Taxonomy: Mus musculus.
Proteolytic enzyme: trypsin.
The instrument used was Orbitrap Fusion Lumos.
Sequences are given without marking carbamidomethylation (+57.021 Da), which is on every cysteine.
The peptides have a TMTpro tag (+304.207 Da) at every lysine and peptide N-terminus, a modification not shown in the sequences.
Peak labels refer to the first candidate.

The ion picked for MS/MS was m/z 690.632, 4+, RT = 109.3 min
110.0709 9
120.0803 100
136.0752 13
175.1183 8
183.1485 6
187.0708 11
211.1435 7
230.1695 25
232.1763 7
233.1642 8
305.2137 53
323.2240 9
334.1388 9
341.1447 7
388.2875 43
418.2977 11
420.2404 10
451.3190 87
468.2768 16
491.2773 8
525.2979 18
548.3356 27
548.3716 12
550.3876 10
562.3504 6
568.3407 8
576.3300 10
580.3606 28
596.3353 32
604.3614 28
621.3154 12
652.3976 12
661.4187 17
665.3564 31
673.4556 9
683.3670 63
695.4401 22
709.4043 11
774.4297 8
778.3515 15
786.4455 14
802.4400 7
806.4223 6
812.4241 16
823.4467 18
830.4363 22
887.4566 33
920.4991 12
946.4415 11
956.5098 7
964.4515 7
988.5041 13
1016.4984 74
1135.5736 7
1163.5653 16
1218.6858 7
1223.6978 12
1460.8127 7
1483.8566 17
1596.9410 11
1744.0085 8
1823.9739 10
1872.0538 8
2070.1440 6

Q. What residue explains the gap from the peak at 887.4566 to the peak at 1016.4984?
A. The observed gap, 129.0418, agrees with the residue mass of glutamate (E), 129.0426.

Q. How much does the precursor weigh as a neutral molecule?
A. 2758.499 Da, where the mass equals 4 times (m/z − 1.00728).

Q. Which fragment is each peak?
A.
ion	m/z
y1 +K	451.3190
y2 +E	580.3606
y3 +E	709.4043
y4 +N	823.4467
y7 +DKL	1483.8566
y8 +I	1596.9410
y9 +F	1744.0085
b1 +Y	468.2768
b2 +G	525.2979
b3 +A	596.3353
b4 +S	683.3670
b5 +F	830.4363
b6 +G	887.4566
b7 +E	1016.4984
b8 +F	1163.5653
b11 +IDK	1823.9739
y2-H2O	562.3504
y4-NH3	806.4223
b4-H2O	665.3564
b5-H2O	812.4241
a3	568.3407
a5	802.4400
a7	988.5041
a8	1135.5736
prec^3+	920.4991
GE internal	187.0708
FGE internal	334.1388
DK internal	548.3356
IDK internal	661.4187
imm. F	120.0803
imm. Y	136.0752
whole tag	305.2137

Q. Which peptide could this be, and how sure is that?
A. YGASFGEFIDKLNEEK
Confidence: high

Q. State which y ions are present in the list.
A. y1, y2, y3, y4, y7, y8 and y9.